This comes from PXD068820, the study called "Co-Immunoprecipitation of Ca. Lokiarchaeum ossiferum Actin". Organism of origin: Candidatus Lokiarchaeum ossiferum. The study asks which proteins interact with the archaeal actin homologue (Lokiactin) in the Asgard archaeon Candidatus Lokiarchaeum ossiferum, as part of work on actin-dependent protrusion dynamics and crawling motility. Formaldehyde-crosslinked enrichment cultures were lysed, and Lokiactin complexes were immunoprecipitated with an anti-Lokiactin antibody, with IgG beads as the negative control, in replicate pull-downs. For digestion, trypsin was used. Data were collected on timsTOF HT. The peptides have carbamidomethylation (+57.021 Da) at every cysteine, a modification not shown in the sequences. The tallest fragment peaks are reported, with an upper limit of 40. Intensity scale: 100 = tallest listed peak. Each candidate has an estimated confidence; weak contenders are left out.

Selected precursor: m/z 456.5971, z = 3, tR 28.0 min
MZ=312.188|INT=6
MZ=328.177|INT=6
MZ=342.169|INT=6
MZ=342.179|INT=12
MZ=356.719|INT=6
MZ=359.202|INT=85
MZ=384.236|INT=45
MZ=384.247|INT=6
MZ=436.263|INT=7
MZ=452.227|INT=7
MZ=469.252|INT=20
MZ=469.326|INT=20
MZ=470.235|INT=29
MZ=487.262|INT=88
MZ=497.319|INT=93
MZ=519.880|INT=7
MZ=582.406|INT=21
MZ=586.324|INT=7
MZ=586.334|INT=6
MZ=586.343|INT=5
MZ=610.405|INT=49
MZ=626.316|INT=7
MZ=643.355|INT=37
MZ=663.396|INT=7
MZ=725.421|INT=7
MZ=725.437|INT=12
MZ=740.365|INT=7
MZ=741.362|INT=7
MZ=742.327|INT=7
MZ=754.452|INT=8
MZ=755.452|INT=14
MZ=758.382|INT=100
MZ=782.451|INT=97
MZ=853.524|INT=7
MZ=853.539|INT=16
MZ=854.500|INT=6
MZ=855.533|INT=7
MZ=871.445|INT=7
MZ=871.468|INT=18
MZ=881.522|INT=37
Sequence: RQVLLN[Deamidated]GVQPSR, probability 0.99
Molecular formula: C58H102N20O18
Theoretical neutral mass: 1366.7681 Da
Mass error: +1.0 ppm
Explained intensity: 85%
Cleavages seen: 7 of 11
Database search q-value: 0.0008
Protein: Complement C3 (C3, Q2UVX4)
Residues: 303-314
Taxon: Bos taurus
Residues the ladder does not order: R1-V3, P10-R12
Assignments:
y3 359.202
y4 487.262
y5 586.334
y6 643.355
y7 758.382
y8 871.468
b3 384.236
b4 497.319
b5 610.405
b6 725.437
b7 782.451
b8 881.522
y3-NH3 342.179
y4-H2O 469.252
y4-NH3 470.235
y6-NH3 626.316
y7-H2O 740.365
y7-NH3 741.362
a4 469.326
a5 582.406
a8 853.524